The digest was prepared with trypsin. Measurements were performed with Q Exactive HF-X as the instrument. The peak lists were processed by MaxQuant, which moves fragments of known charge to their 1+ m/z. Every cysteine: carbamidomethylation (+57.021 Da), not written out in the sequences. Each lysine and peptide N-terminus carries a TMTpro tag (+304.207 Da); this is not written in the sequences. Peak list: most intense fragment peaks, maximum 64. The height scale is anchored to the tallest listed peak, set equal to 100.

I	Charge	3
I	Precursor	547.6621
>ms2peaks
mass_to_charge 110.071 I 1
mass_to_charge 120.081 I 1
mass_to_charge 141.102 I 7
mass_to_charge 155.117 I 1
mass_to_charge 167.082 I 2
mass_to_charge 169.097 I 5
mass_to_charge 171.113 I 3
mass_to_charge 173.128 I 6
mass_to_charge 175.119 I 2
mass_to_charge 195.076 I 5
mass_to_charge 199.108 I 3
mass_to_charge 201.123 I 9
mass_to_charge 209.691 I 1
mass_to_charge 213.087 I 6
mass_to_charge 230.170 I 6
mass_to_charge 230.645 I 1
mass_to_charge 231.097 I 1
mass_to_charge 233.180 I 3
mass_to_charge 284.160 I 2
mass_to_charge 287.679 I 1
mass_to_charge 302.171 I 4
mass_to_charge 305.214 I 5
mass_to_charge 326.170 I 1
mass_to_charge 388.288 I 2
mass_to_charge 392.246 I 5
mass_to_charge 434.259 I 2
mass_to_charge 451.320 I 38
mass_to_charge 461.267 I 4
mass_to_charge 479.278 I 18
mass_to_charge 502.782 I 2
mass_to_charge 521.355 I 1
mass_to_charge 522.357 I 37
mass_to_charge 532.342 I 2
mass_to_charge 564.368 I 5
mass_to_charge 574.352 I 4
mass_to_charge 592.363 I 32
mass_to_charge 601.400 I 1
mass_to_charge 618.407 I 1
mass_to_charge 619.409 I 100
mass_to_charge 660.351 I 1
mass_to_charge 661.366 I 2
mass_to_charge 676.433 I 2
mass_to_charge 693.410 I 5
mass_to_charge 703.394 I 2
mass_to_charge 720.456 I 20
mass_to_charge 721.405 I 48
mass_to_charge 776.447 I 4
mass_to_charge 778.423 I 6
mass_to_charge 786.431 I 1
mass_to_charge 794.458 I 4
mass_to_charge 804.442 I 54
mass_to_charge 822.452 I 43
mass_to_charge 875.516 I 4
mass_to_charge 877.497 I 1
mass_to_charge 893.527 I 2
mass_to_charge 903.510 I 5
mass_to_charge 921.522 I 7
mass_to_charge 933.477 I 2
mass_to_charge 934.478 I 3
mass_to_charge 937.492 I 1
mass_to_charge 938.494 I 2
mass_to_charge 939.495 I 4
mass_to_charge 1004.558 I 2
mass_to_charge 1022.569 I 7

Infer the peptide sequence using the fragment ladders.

Precursor m/z 547.6621, charge 3+, neutral mass 1639.964 Da.

Reading the y ions from the C-terminus, with water plus a proton (19.018) as the start:
y1 451.320: +432.302 = K(+304.21)
y2 522.357: +71.037 = A
y3 619.409: +97.052 = P
y4 720.456: +101.047 = T
From the final y ion to the full peptide (MH+): 920.52 = a stretch of undetermined residues

b ladder as read from the N-terminus, with a proton (1.007) as the base:
b1 392.246: +391.239 = S with the terminal +304.21
b2 479.278: +87.032 = S
b3 592.363: +113.085 = L/I
b4 721.405: +129.042 = E
b5 822.452: +101.047 = T
b6 921.522: +99.070 = V
b7 1022.569: +101.047 = T
Final b -> MH+ less water: 600.39 = a stretch of undetermined residues

Match = SSLETVTPAK, mass (calc.) = 1639.964 Da. The masses do not tell L from I, so that choice is not read from the ladders.

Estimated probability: 99%
Peaks accounted for:
y3: 619.409
b5-H2O: 804.442
b4: 721.405
b5: 822.452
y1: 451.320
y2: 522.357
b3: 592.363
y4: 720.456
b2: 479.278
int. SL: 201.123
b7: 1022.569
int. PA-CO: 141.102
b6: 921.522
int. SL-CO: 173.128
int. ET-H2O: 213.087
a3: 564.368
b6-H2O: 903.510
a4: 693.410
b1: 392.246
tag ion: 305.214
int. PA: 169.097
b3-H2O: 574.352
int. TVT: 302.171
a5: 794.458
b2-H2O: 461.267
int. TP-CO: 171.113
int. TP: 199.108
b7-H2O: 1004.558
a6: 893.527
b4-H2O: 703.394
int. TVT-H2O: 284.160
int. ET: 231.097
y3-H2O: 601.400